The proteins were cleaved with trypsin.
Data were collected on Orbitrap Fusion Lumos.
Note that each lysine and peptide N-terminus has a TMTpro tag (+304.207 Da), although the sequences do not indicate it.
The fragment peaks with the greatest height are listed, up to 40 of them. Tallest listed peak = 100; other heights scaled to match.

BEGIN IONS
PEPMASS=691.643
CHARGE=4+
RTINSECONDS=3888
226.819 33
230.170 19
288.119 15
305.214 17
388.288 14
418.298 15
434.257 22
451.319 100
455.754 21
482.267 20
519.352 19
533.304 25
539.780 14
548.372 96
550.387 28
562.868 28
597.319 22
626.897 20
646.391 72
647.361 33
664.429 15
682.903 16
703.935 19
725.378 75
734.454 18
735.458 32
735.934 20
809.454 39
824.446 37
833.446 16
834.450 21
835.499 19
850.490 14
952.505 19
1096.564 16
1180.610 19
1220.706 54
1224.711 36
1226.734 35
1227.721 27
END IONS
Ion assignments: 451.32 y(1), 548.37 y(2), 725.38 b(3), 824.45 b(4), 562.87 y(5)^2, 434.26 b(1), 597.32 b(2), 735.93 y(8)^2, 626.90 y(6)^2, 1180.61 b(7), 952.51 b(5), 703.94 y(8)-CH4SO^2, 519.35 y(4)^2, 305.21 whole tag
Suggested sequence: EYQVQLDIAM[Oxidation]QSGKPK, confident
PTMs: oxidation on M10
Molecular formula: C104[13C]21H206N24[15N]6O36S
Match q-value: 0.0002
Precursor neutral mass: 2762.543 Da